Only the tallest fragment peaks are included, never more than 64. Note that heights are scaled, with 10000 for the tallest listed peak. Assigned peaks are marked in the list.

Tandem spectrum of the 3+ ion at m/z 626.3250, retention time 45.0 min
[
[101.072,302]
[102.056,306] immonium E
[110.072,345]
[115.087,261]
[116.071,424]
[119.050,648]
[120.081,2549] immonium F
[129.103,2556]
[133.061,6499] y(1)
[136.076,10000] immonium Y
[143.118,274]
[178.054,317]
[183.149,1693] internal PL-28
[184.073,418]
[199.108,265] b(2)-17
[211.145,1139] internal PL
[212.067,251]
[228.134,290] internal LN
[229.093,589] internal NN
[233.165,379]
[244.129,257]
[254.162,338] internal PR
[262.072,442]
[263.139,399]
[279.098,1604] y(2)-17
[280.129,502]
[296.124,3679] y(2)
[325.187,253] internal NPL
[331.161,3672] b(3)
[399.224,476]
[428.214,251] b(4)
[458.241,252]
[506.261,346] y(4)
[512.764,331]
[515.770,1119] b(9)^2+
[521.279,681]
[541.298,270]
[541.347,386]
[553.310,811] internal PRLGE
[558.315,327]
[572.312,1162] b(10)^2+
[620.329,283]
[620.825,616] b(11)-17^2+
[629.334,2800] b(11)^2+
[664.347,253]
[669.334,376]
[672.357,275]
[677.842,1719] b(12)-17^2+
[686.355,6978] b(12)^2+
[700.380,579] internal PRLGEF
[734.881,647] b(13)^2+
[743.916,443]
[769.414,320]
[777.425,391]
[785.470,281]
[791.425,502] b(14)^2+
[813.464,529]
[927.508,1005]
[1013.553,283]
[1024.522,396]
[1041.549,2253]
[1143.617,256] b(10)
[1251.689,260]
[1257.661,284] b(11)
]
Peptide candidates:
1) KSDPRLGEFLNNPLYN | 0.98
Modifications: none | Formula: C84H129N23O26 | Theoretical neutral mass: 1875.9479 Da | Bonds covered: 9 of 15 | Neutral mass: 1875.953 Da | Order not fixed by the main ion series: K1-D3, R5-F9

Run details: The sample was sourced from Macrostomum lignano. Experimental condition: strain: DV1; material: tail tissue; extract: deglycosylated. The digest was prepared with Lys-N. MS instrument: Q Exactive | fragmentation: HCD.